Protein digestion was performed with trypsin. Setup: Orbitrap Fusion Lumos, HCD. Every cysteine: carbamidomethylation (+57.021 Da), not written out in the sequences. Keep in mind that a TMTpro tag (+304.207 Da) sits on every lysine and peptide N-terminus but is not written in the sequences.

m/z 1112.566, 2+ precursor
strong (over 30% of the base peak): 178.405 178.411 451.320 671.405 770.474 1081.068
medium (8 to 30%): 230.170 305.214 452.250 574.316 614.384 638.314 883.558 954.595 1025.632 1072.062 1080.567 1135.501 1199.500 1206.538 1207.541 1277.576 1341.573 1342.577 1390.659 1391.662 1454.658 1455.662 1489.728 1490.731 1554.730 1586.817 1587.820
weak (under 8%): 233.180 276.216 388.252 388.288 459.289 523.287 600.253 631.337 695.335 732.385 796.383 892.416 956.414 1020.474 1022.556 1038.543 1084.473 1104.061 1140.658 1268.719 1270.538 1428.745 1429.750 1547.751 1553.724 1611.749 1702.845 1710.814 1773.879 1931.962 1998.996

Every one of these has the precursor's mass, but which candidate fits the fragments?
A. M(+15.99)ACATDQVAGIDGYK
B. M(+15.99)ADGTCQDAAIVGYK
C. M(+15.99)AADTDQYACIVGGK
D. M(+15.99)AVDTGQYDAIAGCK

B, which is M(+15.99)ADGTCQDAAIVGYK. The number of matched b and y ions is 6 for A, 23 for B, 3 for C and 4 for D.

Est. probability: 99%
Peak identities:
305.214  cleaved tag
451.320  y1
452.250  b1
459.289  b2-CH4SO
523.287  b2
574.316  b3-CH4SO
614.384  y2
631.337  b4-CH4SO
638.314  b3
671.405  y3
695.335  b4
732.385  b5-CH4SO
770.474  y4
796.383  b5
883.558  y5
892.416  b6-CH4SO
954.595  y6
956.414  b6
1020.474  b7-CH4SO
1025.632  y7
1080.567  precursor-CH4SO²⁺
1084.473  b7
1104.061  precursor-NH3²⁺
1135.501  b8-CH4SO
1140.658  y8
1199.500  b8
1206.538  b9-CH4SO
1207.541  b9-CH4SO isotope
1268.719  y9
1270.538  b9
1277.576  b10-CH4SO
1341.573  b10
1342.577  b10 isotope
1390.659  b11-CH4SO
1391.662  b11-CH4SO isotope
1428.745  y10
1429.750  y10 isotope
1454.658  b11
1455.662  b11 isotope
1489.728  b12-CH4SO
1553.724  b12
1554.730  b12 isotope
1586.817  y12
1587.820  y12 isotope